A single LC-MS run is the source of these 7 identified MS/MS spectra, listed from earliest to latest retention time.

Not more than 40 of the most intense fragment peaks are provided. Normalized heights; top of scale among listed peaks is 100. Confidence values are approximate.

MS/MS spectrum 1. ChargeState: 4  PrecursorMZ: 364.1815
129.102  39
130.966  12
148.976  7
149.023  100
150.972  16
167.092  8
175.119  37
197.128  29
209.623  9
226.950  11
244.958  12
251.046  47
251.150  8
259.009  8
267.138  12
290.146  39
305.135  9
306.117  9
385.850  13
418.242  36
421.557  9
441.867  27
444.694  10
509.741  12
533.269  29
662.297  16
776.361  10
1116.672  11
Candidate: LQGHLENEDKDR
Conf.: 0.99
Cleavages seen: 8 of 11; Species: Homo sapiens
Matched peaks: 290.146 (y2), 175.119 (y1), 418.242 (y3), 533.269 (y4), 662.297 (y5), 385.850 (y9^3), 509.741 (y8^2), 267.138 (y4^2), 776.361 (y6), 444.694 (y7-NH3^2), 209.623 (y3^2)

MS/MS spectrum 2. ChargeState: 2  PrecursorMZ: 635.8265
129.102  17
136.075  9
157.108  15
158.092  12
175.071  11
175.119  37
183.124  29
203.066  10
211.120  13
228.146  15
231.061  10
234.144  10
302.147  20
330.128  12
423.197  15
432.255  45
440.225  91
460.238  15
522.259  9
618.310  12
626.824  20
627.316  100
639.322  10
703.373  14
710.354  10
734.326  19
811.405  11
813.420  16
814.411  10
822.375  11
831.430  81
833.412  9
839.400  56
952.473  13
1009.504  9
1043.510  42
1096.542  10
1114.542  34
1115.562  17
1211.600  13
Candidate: RAPDQAAEIGSR
Conf.: 0.99
Cleavages seen: 9 of 11; Species: Homo sapiens
Matched peaks: 627.316 (precursor-NH3^2), 440.225 (b4), 831.430 (y8), 839.400 (b8), 432.255 (y4), 1043.510 (y10), 175.119 (y1), 1114.542 (y11), 302.147 (y3-NH3), 626.824 (precursor-H2O^2), 813.420 (y8-H2O), 228.146 (b2), 157.108 (y1-H2O), 423.197 (b4-NH3), 703.373 (y7), 211.120 (b2-NH3), 158.092 (y1-NH3), 822.375 (b8-NH3), 811.405 (a8), 710.354 (b7), 1096.542 (b11), 639.322 (b6), 814.411 (y8-NH3), 522.259 (y10^2), 1009.504 (b10)

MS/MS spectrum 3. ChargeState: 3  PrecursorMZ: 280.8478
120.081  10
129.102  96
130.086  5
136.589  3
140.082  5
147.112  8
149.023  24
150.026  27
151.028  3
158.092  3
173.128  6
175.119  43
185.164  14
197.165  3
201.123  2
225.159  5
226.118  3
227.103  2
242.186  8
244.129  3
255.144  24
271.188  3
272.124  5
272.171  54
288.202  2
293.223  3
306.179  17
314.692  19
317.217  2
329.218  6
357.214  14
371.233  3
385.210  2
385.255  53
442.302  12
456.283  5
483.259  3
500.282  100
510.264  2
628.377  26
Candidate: VLKDLPR
Conf.: 0.99
Cleavages seen: 6 of 6; Species: Homo sapiens
Matched peaks: 500.282 (y4), 272.171 (y2), 385.255 (y3), 175.119 (y1), 628.377 (y5), 255.144 (y2-NH3), 314.692 (y5^2), 306.179 (y5-NH3^2), 185.164 (a2), 357.214 (internal LKD), 242.186 (internal LK), 456.283 (b4), 371.233 (y6^2), 158.092 (y1-NH3), 244.129 (internal KD), 136.589 (y2^2), 483.259 (y4-NH3)

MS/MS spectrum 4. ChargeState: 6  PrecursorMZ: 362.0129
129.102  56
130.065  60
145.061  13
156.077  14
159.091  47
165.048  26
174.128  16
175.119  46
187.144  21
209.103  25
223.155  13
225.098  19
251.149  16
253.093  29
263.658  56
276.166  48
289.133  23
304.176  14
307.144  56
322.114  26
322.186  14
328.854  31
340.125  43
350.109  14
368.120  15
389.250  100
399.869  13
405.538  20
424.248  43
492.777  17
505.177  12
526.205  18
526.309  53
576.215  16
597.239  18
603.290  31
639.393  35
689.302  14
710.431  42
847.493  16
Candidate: SGVSDHWALDDHHALHLTR
Conf.: 0.99
Cleavages seen: 10 of 18; Species: Homo sapiens
Matched peaks: 389.250 (y3), 263.658 (y4^2), 526.309 (y4), 276.166 (y2), 159.091 (imm(W)), 175.119 (y1), 424.248 (y7^2), 340.125 (internal SDH), 710.431 (y6), 639.393 (y5), 328.854 (y8^3), 253.093 (internal DH), 322.114 (internal SDH-H2O), 209.103 (internal HA), 405.538 (y10^3), 225.098 (internal DH-CO), 526.205 (internal SDHW), 492.777 (y8^2), 251.149 (internal LH), 847.493 (y7), 368.120 (internal DDH), 322.186 (internal HAL), 223.155 (internal LH-CO), 145.061 (b2), 505.177 (internal DDHH)

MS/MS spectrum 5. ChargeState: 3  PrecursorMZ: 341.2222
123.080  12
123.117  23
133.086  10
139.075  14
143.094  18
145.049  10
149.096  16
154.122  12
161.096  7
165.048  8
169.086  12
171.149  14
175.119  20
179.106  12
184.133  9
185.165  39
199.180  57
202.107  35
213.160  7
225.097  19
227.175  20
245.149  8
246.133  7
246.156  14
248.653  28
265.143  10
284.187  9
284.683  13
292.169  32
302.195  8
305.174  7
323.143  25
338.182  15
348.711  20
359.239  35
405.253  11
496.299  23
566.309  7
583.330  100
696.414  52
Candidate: VLLLSHLAR
Conf.: 0.99
Cleavages seen: 7 of 8; Species: Homo sapiens
Matched peaks: 583.330 (y5), 199.180 (internal LL-CO), 696.414 (y6), 185.165 (a2), 359.239 (y3), 292.169 (y5^2), 248.653 (y4^2), 496.299 (y4), 227.175 (internal LL), 348.711 (y6^2), 175.119 (y1), 225.097 (internal SH), 338.182 (internal LSH), 246.156 (y2), 405.253 (y7^2), 566.309 (y5-NH3), 213.160 (b2)

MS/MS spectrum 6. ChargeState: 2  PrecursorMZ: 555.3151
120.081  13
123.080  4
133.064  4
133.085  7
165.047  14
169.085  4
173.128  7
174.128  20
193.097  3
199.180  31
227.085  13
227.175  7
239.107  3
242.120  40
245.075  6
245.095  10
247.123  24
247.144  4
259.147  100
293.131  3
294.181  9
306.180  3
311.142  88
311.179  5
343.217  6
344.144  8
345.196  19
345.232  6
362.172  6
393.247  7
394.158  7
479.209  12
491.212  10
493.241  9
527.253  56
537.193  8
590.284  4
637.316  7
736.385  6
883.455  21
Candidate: IIFVDEVFK
Conf.: 0.99
Cleavages seen: 5 of 8; Species: Homo sapiens
Matched peaks: 199.180 (a2), 883.455 (y7), 120.081 (imm(F)), 294.181 (y2), 637.316 (y5), 227.175 (b2), 393.247 (y3), 736.385 (y6)

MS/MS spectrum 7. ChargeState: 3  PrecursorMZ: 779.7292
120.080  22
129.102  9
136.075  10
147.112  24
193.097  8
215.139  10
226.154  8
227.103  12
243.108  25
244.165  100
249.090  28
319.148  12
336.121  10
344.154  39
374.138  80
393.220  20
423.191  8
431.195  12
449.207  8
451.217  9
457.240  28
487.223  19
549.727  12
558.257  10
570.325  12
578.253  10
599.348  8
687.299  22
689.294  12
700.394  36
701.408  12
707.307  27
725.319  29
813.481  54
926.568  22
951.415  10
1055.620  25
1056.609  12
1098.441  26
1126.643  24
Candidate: TM[+15.9949]SIEFPEM[+15.9949]LAEIITNQIPK
Conf.: 0.99
Cleavages seen: 15 of 19; Species: Homo sapiens
Matched peaks: 244.165 (y2), 374.138 (internal PEM[+15.9949]), 813.481 (y7), 344.154 (internal TNQ), 700.394 (y6), 725.319 (b6), 249.090 (b2), 457.240 (internal ITNQ), 707.307 (b6-H2O), 1098.441 (b9), 243.108 (internal NQ), 1055.620 (y9), 1126.643 (y10), 147.112 (y1), 926.568 (y8), 687.299 (internal PEM[+15.9949]LAE), 120.080 (imm(F)), 487.223 (internal PEM[+15.9949]L), 227.103 (internal PE), 431.195 (b4-H2O), 558.257 (internal PEM[+15.9949]LA), 336.121 (b3), 951.415 (b8), 215.139 (internal IT), 578.253 (b5), 129.102 (y1-H2O), 226.154 (y2-H2O), 599.348 (y5), 449.207 (b4)

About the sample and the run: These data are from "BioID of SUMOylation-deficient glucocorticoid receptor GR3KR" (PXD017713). This one is from Homo sapiens. Conditions of this sample: strain: Flp-In 293 T-REx; material: cells; genotype: BirA*-GR3KR SUMOylation-deficient glucocorticoid receptor (K277,293,703R), tetracycline-inducible; treatment: vehicle (ethanol); time: 6 h; extract: Strep-Tactin biotin pull-down. Digestion enzyme: trypsin. Fragmentation: HCD; instrument: LTQ Orbitrap Elite.